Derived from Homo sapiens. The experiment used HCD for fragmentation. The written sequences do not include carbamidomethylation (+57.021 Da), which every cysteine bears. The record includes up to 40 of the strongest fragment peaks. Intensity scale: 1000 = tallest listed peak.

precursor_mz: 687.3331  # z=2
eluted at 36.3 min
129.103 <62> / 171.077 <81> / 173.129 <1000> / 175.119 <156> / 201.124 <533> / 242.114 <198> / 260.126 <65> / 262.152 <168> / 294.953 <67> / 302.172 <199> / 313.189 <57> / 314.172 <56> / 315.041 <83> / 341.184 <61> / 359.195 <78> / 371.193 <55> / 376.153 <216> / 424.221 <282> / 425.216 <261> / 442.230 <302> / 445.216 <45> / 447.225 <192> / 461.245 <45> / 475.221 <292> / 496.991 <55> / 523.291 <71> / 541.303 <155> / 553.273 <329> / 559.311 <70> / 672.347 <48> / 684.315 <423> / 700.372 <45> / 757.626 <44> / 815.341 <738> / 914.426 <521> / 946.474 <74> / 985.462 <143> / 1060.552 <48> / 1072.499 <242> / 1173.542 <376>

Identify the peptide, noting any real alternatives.
TVTSAVMMQYSR
Confidence: 99%
Competing matches: nothing close

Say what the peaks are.
a2 = 173.129; y1 = 175.119; b2 = 201.124; TSA-H2O internal = 242.114; TSA internal = 260.126; y2 = 262.152; b3 = 302.172; VTSA internal = 359.195; b4-H2O = 371.193; y3 = 425.216; b5-H2O = 442.230; b6-H2O = 541.303; y4 = 553.273; b6 = 559.311; b7-H2O = 672.347; y5 = 684.315; y7 = 914.426; y8 = 985.462; y9 = 1072.499; y10 = 1173.542